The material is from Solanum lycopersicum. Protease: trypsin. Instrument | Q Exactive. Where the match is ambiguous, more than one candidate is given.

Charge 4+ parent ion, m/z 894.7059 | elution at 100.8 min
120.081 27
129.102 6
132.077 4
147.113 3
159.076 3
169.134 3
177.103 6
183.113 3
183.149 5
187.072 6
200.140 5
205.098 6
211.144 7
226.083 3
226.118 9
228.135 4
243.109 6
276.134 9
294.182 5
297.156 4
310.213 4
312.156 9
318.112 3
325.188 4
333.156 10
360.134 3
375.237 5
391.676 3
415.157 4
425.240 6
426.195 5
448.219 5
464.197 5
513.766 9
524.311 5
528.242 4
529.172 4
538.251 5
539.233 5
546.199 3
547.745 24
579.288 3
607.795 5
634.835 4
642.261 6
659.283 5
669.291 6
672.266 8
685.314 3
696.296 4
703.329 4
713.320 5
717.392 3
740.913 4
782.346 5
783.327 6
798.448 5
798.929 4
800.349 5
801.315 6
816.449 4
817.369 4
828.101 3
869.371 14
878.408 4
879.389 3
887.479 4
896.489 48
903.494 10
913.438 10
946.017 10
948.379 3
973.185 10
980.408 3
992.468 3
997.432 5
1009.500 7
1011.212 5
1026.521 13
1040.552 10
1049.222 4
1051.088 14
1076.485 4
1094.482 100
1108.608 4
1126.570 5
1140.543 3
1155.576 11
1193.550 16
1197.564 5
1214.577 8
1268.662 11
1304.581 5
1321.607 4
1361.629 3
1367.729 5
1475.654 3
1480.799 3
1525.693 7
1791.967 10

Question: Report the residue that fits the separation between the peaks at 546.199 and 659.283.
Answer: The residue mass of leucine or isoleucine (L/I) is 113.084, which matches the gap of 113.084.

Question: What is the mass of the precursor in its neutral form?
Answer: Subtract 1.00728 from the m/z and multiply the result by 4: 3574.794 Da.

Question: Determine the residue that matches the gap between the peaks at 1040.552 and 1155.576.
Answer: Gap 115.024: aspartate (D), residue mass 115.027.

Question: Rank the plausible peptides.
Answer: DAMNNLGSDSDKINPLVPVDLVIDHSVQVDVTR
P(correct): 99%

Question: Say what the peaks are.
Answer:
  375.237 y3
  717.392 y6
  903.494 y8
  1040.552 y9
  1155.576 y10
  1268.662 y11
  634.835 y11(2+)
  1367.729 y12
  740.913 y13(2+)
  1791.967 y16
  896.489 y16(2+)
  946.017 y17(2+)
  1051.088 y19(2+)
  973.185 y27(3+)
  187.072 b2
  318.112 b3
  546.199 b5
  659.283 b6
  1475.654 b14
  798.448 y7-H2O
  887.479 y16-H2O(2+)
  529.172 b5-NH3
  642.261 b6-NH3
  159.076 a2
  310.213 internal PLV
  312.156 internal PVD
  325.188 internal INP
  360.134 internal MNN
  425.240 internal PVDL
  524.311 internal PVDLV
Apparently also in the isolation window: NQGDINASLLMGFQVPQAEMDEFK, 3+, precursor 894.75. Ions: y1 147.113, b2 243.109, y2 294.182, b4 415.157, b5 528.242, y4 538.251, y5 669.291, b7 713.320, y7 869.371, b9 913.438, y8 997.432, b10 1026.521, y9 1094.482, y10 1193.550, y11 1321.607